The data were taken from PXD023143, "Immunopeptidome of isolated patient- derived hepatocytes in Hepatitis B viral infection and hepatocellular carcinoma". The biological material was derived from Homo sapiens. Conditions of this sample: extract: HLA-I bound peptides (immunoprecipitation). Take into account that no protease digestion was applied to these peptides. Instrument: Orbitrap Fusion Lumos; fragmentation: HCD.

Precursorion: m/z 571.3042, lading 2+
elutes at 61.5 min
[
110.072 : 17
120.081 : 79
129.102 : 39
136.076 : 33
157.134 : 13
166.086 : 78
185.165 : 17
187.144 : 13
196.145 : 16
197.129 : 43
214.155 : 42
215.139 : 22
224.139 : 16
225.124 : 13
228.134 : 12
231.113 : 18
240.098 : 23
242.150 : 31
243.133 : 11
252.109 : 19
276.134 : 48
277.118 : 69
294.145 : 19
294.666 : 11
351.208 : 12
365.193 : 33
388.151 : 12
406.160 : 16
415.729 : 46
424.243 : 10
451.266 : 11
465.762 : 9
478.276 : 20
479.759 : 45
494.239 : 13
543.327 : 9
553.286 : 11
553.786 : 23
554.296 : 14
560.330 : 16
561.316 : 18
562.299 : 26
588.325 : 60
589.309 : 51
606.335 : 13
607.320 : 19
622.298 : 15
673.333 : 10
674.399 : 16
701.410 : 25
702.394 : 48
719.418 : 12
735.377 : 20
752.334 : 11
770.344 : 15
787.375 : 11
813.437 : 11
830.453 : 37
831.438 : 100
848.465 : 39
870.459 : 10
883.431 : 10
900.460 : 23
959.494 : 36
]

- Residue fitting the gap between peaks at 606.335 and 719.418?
  The gap amounts to 113.083; the matching residue is leucine or isoleucine (L/I) at residue mass 113.084.

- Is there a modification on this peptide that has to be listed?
  No, none.

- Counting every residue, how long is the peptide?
  It has 9 residues.

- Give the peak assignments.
  166.086 is y1 +F, 294.145 is y2 +Q, 673.333 is y5 +HIE, 787.375 is y6 +N, 900.460 is y7 +I, 242.150 is b2 +QL, 606.335 is b5 +INH, 719.418 is b6 +I, 848.465 is b7 +E, 276.134 is y2-H2O, 277.118 is y2-NH3, 406.160 is y3-NH3, 770.344 is y6-NH3, 883.431 is y7-NH3, 224.139 is b2-H2O, 225.124 is b2-NH3, 451.266 is b4-H2O, 588.325 is b5-H2O, 589.309 is b5-NH3, 294.666 is b5-H2O 2+, 701.410 is b6-H2O, 702.394 is b6-NH3, 351.208 is b6-H2O 2+, 830.453 is b7-H2O, 831.438 is b7-NH3, 415.729 is b7-H2O 2+, 959.494 is b8-NH3, 479.759 is b8-H2O 2+, 214.155 is a2, 562.299 is precursor-H2O 2+, 215.139 is int. IE-CO, 228.134 is int. IN, 243.133 is int. IE, 252.109 is int. NH, 365.193 is int. INH, 478.276 is int. LINH, 494.239 is int. NHIE, 110.072 is imm H, 120.081 is imm F

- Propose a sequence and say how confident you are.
  QLINHIEQF (confident)

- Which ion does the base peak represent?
  It is b7-NH3 at m/z 831.438: the first 7 residues (QLINHIE), charge 1+ after loss of ammonia.

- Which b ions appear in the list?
  b2, b5, b6 and b7.

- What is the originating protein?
  X-ray repair cross-complementing protein 5 (XRCC5, P13010), residues 615 to 623.

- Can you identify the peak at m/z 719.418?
  The peak at m/z 719.418 is the ion b6, which here means the first 6 residues (QLINHI), charge 1+.